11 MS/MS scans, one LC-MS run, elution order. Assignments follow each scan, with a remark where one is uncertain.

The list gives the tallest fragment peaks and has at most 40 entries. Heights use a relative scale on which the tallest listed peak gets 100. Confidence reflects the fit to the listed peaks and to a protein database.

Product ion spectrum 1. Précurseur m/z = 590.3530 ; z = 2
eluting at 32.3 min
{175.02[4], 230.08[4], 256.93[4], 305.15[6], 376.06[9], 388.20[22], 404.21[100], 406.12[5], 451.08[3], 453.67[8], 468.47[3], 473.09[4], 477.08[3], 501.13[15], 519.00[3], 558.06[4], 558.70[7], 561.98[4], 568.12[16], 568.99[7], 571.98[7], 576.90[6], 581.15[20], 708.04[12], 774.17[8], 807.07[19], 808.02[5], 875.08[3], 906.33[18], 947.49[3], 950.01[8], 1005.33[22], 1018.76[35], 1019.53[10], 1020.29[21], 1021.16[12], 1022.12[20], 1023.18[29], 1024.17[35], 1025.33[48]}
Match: [+304.2071]-TSTNVVVR (confidence 60%)
Fragment annotation: b7 (1005.33), parent-H2O^2 (581.15), b6 (906.33), y5-H2O (568.12), b4 (708.04), y7 (774.17), y5-H2O M+1 (568.99), b1 (406.12), y1 (175.02), y2-NH3 (256.93)

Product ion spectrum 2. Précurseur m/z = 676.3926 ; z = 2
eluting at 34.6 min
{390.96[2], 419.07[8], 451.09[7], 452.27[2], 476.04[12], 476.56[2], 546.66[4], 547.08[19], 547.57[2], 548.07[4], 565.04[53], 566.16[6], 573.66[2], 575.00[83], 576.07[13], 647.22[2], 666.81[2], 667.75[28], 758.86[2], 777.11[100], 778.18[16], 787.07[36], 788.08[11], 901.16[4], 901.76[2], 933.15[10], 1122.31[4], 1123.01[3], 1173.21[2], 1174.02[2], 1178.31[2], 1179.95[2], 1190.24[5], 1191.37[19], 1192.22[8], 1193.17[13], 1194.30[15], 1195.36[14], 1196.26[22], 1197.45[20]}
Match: [+304.2071]-NGVPDNK[+304.2071] (confidence 60%)
Fragment annotation: y4 (777.11), b3 (575.00), y2 (565.04), b5 (787.07), a3 or y2-H2O (547.08), y4 M+1 (778.18), b3 M+1 (576.07), b2 (476.04), b5 M+1 (788.08), y6 (933.15), b1 (419.07), y1 (451.09), y2 M+1 (566.16), b6 (901.16), a1 (390.96), y1 M+1 (452.27)

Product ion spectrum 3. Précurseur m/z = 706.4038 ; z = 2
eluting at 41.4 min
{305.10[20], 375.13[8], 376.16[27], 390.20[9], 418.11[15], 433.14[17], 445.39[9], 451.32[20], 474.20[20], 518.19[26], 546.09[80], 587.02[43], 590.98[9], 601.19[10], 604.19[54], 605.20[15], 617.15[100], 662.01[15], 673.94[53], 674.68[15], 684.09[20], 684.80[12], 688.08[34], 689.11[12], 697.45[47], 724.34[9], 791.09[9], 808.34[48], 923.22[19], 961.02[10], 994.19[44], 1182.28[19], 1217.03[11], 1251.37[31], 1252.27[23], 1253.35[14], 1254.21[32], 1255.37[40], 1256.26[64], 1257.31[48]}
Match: [+304.2071]-LADNNEK[+304.2071] (confidence 50%)
Fragment annotation: b3 (604.19), y4 (808.34), parent-H2O^2 (697.45), y6 (994.19), y1 (451.32), y5 (923.22), y1-H2O (433.14), b3 M+1 (605.20), b1 (418.11), a1 (390.20)

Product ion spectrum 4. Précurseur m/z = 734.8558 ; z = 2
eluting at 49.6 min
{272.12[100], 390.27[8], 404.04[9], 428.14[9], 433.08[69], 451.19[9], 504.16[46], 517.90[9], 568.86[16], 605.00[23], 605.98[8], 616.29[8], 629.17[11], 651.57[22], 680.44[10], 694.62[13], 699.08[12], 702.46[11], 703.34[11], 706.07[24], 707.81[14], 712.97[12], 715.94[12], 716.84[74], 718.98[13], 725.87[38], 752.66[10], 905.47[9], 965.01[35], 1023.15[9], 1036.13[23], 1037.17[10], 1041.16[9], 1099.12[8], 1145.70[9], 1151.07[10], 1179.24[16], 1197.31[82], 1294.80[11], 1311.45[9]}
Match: none found

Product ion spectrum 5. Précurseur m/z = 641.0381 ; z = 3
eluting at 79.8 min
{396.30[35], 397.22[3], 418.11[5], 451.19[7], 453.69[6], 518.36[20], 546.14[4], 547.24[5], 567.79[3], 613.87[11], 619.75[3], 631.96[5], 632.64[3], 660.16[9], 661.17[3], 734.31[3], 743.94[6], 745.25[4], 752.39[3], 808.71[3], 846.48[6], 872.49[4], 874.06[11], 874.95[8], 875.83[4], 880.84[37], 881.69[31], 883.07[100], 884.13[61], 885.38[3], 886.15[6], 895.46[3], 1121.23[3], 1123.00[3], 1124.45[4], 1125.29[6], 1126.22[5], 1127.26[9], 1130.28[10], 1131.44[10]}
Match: none found

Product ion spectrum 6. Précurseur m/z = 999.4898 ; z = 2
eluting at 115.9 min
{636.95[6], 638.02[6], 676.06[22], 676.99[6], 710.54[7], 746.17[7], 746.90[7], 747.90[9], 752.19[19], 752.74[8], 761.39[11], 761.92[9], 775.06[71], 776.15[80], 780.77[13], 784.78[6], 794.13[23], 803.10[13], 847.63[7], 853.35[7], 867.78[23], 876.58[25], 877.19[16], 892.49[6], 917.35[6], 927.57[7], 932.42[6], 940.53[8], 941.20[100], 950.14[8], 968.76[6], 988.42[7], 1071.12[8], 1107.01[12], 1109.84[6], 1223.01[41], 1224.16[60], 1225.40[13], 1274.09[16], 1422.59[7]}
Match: [+304.2071]-SHFVPDTGQFTTEEV (confidence 70%)
Fragment annotation: b14^2 (941.20), b4 (775.06), b3 (676.06), b11^2 (761.39), y7 (853.35), b3 M+1 (676.99)

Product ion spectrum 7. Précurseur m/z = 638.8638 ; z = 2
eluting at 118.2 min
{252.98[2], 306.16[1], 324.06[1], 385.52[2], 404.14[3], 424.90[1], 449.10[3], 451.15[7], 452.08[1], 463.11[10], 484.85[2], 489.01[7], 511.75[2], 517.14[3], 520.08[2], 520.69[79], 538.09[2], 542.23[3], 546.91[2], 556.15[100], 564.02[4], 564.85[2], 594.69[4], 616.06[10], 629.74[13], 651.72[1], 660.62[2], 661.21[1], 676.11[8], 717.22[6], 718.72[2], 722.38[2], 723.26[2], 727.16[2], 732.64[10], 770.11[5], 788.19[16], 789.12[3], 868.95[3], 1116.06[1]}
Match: not identified

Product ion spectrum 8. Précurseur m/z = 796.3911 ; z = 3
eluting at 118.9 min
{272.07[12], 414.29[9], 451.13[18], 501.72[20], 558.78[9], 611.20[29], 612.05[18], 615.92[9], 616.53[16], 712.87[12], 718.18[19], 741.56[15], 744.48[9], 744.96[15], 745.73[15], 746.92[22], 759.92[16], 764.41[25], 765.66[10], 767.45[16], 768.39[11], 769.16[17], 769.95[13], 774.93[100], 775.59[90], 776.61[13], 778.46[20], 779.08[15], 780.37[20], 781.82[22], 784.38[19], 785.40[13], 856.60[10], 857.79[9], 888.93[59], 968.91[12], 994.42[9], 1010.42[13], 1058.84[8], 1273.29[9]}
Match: no reliable match

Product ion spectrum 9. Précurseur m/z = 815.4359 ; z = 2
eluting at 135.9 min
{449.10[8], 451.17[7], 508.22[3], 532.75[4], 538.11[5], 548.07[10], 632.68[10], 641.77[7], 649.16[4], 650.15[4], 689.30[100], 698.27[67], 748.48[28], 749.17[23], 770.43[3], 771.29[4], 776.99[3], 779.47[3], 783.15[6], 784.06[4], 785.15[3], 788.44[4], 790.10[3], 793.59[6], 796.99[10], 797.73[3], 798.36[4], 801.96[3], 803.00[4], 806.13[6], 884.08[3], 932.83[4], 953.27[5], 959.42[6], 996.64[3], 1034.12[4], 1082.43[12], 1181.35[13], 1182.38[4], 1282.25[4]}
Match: unidentified

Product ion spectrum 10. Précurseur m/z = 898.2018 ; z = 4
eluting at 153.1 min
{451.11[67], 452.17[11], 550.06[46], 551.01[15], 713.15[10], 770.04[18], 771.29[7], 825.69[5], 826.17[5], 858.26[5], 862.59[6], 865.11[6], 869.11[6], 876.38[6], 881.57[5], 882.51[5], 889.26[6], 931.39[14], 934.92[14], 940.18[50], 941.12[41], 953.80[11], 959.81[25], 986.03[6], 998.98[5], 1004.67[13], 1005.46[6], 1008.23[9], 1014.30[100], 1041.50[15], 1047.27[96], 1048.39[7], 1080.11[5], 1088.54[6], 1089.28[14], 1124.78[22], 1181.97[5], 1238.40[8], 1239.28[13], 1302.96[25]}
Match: [+304.2071]-AQM[+15.9949]TAFELDHEGQTPSLADLQSEGYVK[+304.2071] (confidence 90%)
Theoretical neutral mass: 3588.7903 Da
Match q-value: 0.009
Fragment annotation: y1 (451.11), b14^2 (940.18), y2 (550.06), b21^2 (1302.96), b18^2 (1124.78), y4 (770.04), y2 M+1 (551.01), b14-H2O^2 (931.39), b17^2 (1089.28), y1 M+1 (452.17), y3 (713.15), b20^2 (1238.40), b19^2 (1181.97), y16^2 (998.98), b12^2 (825.69)

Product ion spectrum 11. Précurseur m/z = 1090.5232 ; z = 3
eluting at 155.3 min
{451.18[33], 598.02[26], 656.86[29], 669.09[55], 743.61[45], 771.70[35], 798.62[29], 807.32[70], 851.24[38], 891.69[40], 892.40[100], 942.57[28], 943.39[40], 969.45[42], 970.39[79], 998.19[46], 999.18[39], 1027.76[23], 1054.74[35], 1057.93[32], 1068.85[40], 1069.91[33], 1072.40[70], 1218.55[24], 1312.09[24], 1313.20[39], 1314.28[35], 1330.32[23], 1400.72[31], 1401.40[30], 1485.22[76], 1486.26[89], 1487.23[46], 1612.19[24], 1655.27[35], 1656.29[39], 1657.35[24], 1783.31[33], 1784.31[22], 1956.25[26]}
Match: no reliable match

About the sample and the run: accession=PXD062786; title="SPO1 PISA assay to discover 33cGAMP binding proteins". This one is from Bacillus phage SPO1. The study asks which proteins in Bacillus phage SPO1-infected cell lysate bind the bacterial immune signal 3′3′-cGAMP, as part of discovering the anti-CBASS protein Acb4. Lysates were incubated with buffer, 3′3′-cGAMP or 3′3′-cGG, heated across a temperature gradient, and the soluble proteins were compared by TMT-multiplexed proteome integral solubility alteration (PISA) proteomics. The protein sample was treated with trypsin for digestion. The spectra come from Orbitrap Eclipse, and fragmentation was by CID. Low-resolution MS/MS; allow 0.5 m/z on fragment masses.